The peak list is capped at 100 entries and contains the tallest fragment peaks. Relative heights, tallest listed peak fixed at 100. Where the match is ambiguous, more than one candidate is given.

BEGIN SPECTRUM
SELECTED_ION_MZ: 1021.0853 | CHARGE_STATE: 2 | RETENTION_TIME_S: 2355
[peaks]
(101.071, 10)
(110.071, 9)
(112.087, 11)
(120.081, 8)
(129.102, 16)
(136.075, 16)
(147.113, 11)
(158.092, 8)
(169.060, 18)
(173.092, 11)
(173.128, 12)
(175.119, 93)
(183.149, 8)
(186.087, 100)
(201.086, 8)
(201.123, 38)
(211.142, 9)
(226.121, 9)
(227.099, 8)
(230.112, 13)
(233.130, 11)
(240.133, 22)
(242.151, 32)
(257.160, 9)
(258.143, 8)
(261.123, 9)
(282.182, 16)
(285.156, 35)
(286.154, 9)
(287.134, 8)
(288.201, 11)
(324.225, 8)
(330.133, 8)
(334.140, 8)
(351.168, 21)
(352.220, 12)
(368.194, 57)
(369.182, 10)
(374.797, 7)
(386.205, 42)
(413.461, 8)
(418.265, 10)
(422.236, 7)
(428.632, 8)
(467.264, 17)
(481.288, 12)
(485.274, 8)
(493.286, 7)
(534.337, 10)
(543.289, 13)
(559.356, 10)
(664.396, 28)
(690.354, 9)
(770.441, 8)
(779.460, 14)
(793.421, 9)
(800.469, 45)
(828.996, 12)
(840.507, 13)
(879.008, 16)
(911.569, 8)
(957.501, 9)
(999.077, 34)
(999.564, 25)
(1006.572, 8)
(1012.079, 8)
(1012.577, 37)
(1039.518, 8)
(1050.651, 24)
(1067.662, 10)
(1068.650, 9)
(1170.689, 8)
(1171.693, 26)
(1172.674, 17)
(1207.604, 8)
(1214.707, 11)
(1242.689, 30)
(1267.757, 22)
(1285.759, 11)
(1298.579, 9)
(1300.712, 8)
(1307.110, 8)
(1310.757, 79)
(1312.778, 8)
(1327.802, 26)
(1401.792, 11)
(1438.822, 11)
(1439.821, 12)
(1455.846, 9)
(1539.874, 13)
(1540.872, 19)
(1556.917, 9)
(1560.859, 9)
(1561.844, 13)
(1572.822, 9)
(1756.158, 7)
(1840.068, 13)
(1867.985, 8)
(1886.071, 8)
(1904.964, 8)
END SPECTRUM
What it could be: {"GQVTVTQPYPLAARSLALR": "99%"}
Mods: none | Calculated mass: 2040.1480 Da | Precursor error: +3.9 ppm | Intensity explained: 53% | Bond coverage: 10 of 18 | Measured neutral mass: 2040.156 Da | Order taken from the database: G1-Q2, P8-Y9, P10-R14, S15-A17
Assignments: 101.071 = imm. Q, 112.087 = imm. R-NH3, 136.075 = imm. Y, 158.092 = a2, 169.060 = b2-NH3, 173.128 = internal VT-CO, 175.119 = y1, 183.149 = internal PL-CO, 186.087 = b2, 201.123 = internal VT, 211.142 = internal PL, 230.112 = internal TQ, 233.130 = internal PY-CO, 257.160 = a3, 261.123 = internal PY, 282.182 = internal PLA, 285.156 = b3, 288.201 = y2, 368.194 = b4-H2O, 386.205 = b4, 467.264 = b5-H2O, 485.274 = b5, 534.337 = y10 2+, 559.356 = y5, 664.396 = y12 2+, 770.441 = y14-NH3 2+, 793.421 = b8-H2O, 840.507 = y8-NH3, 879.008 = y16 2+, 1012.079 = precursor-H2O 2+, 1012.577 = precursor-NH3 2+, 1050.651 = y10-NH3, 1067.662 = y10, 1310.757 = y12-NH3, 1438.822 = y13-NH3, 1439.821 = y13-NH3 iso1, 1455.846 = y13, 1539.874 = y14-NH3, 1540.872 = y14-NH3 iso1

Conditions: Sample conditions: run type: standard. Fragmentation was carried out by HCD. The peptides are synthetic standards.